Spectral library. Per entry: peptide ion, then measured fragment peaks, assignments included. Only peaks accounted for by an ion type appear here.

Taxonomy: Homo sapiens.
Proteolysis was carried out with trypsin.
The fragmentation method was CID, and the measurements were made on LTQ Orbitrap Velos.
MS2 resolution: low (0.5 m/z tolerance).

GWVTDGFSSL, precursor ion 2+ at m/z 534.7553
218.95 / 2 y2
243.96 / 4 b2
287.99 / 3 y3-18
306.01 / 40 y3
342.99 / 11 b3
444.08 / 9 b4
453.12 / 3 y4
510.16 / 7 y5
511.11 / 3 y5 isotope
525.58 / 30 parent-18^2
559.09 / 14 b5
560.10 / 3 b5 isotope
616.09 / 3 b6
625.11 / 14 y6
626.13 / 4 y6 isotope
708.08 / 2 y7-18
726.19 / 27 y7
745.09 / 6 b7-18
763.13 / 100 b7
825.25 / 2 y8
850.13 / 8 b8
851.20 / 4 b8 isotope
937.17 / 4 b9
Est. probability: 99%